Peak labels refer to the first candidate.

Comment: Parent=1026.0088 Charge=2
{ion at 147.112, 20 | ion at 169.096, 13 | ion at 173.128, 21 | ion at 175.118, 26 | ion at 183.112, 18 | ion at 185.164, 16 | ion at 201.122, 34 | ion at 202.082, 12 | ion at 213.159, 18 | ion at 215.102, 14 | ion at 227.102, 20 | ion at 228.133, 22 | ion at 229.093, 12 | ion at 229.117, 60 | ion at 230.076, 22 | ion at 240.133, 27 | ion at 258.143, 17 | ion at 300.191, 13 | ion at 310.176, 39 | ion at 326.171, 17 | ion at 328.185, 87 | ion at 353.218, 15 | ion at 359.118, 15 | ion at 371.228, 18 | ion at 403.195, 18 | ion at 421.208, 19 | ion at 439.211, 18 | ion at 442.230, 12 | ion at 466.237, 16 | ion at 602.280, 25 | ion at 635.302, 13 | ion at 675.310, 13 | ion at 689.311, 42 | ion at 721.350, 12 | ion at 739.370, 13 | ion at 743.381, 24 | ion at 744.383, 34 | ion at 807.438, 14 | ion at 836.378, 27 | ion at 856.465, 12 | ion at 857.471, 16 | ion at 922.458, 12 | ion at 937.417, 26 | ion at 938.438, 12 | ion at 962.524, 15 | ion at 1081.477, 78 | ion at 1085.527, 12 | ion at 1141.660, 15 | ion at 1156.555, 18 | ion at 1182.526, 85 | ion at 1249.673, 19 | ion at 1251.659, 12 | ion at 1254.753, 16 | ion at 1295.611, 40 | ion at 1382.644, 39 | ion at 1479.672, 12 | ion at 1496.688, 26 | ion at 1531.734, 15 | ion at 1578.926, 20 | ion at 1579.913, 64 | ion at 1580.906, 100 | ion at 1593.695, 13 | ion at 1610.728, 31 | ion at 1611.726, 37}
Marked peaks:
| m/z | ion |
|---|---|
| 240.133 | b(2)-H2O+ |
| 175.118 | y(1)+ |
| 421.208 | b(3)+ |
| 1156.555 | y(9)+ |
| 403.195 | b(3)-H2O+ |
| 258.143 | b(2)+ |
| 466.237 | y(3)+ |
| 1531.734 | y(12)+ |
| 807.438 | y(6)+ |
| 635.302 | b(5)+ |
| 1085.527 | y(8)+ |
| 922.458 | y(7)+ |
Ranked matches:
1) [Carbamidomethyl]-VTYVDFLAYDILDQYR 35%
Neutral mass: 2050.003 Da

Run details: Species of origin: Mus musculus. Conditions of this sample: genotype: wild type. Cleavage enzyme: trypsin. Mass spectrometer: Q Exactive Plus. Fragmentation method: HCD.